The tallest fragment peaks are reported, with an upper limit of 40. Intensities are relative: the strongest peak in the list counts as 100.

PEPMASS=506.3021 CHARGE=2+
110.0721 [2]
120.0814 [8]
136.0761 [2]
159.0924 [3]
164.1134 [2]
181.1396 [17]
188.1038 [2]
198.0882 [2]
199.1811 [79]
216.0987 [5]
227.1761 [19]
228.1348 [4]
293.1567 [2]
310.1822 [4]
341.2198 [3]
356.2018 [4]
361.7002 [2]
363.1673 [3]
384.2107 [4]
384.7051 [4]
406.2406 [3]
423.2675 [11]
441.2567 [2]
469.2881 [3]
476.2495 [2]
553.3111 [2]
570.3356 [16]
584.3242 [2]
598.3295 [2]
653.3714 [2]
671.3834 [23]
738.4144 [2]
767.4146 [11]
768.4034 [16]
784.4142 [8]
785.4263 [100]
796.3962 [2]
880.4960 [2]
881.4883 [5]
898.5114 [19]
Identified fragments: 181.14: y1 +R(+6), 310.18: y2 +E, 423.27: y3 +L, 570.34: y4 +F, 671.38: y5 +T, 785.43: y6 +N, 898.51: y7 +L, 227.18: b2 +LL, 341.22: b3 +N, 164.11: y1-17, 293.16: y2-17, 406.24: y3-17, 553.31: y4-17, 653.37: y5-18, 767.41: y6-18, 768.40: y6-17, 384.21: y6-18(2+), 384.71: y6-17(2+), 880.50: y7-18, 881.49: y7-17, 199.18: a2, 188.10: int. NT-28, 198.09: int. NT-18, 216.10: int. NT, 228.13: int. LN, 363.17: int. NTF, 476.25: int. LNTF, 120.08: Imm-F
Ranked matches:
  LLNTFLER(+6) - very high, 99%
PTMs: a heavy SILAC label on R8; Elemental formula: C40[13C]6H76N12O13; Error: +4.0 ppm; Bond coverage: 7 of 7; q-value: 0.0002; Species: Homo sapiens

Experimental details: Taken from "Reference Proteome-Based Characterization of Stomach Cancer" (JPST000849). In terms of species, the sample is from Homo sapiens. Sample conditions: strain: SNU-16; material: cells; health: stomach cancer; fraction: fraction 6. The sample was digested using trypsin. The instrument was Q Exactive, and the fragmentation method was HCD.